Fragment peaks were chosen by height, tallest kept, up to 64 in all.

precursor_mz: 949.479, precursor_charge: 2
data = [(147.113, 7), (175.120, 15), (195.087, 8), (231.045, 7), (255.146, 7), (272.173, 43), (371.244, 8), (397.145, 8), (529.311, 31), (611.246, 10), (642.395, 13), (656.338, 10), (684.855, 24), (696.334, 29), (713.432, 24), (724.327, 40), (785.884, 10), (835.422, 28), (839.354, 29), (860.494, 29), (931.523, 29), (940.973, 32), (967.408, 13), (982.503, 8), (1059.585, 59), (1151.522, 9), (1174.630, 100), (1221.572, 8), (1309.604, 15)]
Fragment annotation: 175.120 (y1+ +R); 272.173 (y2+ +P); 371.244 (y3+ +V); 529.311 (y5+ +GT); 642.395 (y6+ +L); 713.432 (y7+ +A); 860.494 (y8+ +F); 931.523 (y9+ +A); 1059.585 (y10+ +Q); 1174.630 (y11+ +N(deam)); 656.338 (y12++ +H); 684.855 (y13++ +G); 785.884 (y15++ +SD); 835.422 (y16++ +V); 724.327 (b7+); 839.354 (b8+ +N(deam)); 967.408 (b9+ +Q); 255.146 (y2-NH3+); 696.334 (a7+); 940.973 (precursor-NH3++); 195.087 (internal GH); 397.145 (internal SDGH)
Candidate: LDVSDGHN(deam)QAFALGTVPR
Probability correct: 99%
Other contenders: nothing close
Molecular formula: C82H128N24O28
Calculated mass: 1896.9330 Da
Intensity explained: 90%
Bonds covered: 14 of 17
Protein match: PEGA domain-containing protein (MXAN_5743, Q1D0E3)
Taxon: Myxococcus xanthus
Observed mass: 1896.943 Da

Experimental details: The material is from Myxococcus xanthus DK 1622. Recorded for this sample: strain: DK1622 derivative. Digestion of the proteins employed trypsin. The instrument was Q Exactive.